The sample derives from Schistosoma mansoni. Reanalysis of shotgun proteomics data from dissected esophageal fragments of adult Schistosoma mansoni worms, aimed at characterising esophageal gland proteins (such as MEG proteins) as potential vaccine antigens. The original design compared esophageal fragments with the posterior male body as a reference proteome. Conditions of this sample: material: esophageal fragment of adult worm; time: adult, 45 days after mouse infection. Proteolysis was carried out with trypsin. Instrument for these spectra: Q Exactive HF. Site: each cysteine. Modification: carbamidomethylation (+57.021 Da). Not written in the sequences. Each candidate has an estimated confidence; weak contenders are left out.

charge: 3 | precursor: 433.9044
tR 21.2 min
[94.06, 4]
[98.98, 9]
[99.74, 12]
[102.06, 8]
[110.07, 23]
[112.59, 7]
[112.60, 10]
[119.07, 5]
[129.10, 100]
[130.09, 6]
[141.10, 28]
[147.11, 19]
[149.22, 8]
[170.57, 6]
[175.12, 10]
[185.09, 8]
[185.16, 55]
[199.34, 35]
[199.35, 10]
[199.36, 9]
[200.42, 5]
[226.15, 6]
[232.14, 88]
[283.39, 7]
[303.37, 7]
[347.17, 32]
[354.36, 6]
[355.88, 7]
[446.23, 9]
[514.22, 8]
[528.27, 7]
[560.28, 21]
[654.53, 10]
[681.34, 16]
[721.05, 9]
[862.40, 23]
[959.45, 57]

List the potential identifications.
* VIKPSSQNVDGR (0.99)

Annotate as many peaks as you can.
  232.14 y2
  959.45 y9
  185.16 a2
  347.17 y3
  862.40 y8
  560.28 y5
  175.12 y1
  446.23 y4
  185.09 int PS
  514.22 int PSSQN
  226.15 int KP